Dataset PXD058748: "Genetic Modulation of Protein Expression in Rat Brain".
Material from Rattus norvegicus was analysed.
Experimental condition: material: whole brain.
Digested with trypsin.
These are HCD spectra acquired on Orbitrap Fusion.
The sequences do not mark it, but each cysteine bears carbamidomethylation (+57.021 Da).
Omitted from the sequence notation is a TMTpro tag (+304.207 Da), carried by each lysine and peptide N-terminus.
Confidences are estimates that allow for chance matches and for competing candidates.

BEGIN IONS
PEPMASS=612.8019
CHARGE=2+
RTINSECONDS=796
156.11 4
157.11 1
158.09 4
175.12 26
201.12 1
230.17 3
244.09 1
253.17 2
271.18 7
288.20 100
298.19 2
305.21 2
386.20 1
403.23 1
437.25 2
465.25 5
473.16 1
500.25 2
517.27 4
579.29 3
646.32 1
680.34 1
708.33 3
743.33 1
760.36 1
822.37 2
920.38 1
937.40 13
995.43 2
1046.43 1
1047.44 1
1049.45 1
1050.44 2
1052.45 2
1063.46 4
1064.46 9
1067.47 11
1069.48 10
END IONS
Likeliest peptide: CNENDIR
Estimated confidence: high
Chemical formula: C42[13C]7H82N14[15N]2O18S
Calculated monoisotopic mass: 1223.5889 Da
Share of listed intensity explained: 77%
Cleavages seen: 6 of 6
Order not fixed by the main ion series: none
Fragment ions: 157.11 = y(1)-H2O, 158.09 = y(1)-NH3, 175.12 = y(1), 244.09 = NE internal, 271.18 = y(2)-NH3, 288.20 = y(2), 305.21 = intact tag, 386.20 = y(3)-NH3, 403.23 = y(3), 437.25 = a(1), 465.25 = b(1), 473.16 = NEND internal, 500.25 = y(4)-NH3, 517.27 = y(4), 579.29 = b(2), 646.32 = y(5), 680.34 = a(3), 708.33 = b(3), 743.33 = y(6)-NH3, 760.36 = y(6), 822.37 = b(4), 920.38 = b(5)-NH3, 937.40 = b(5)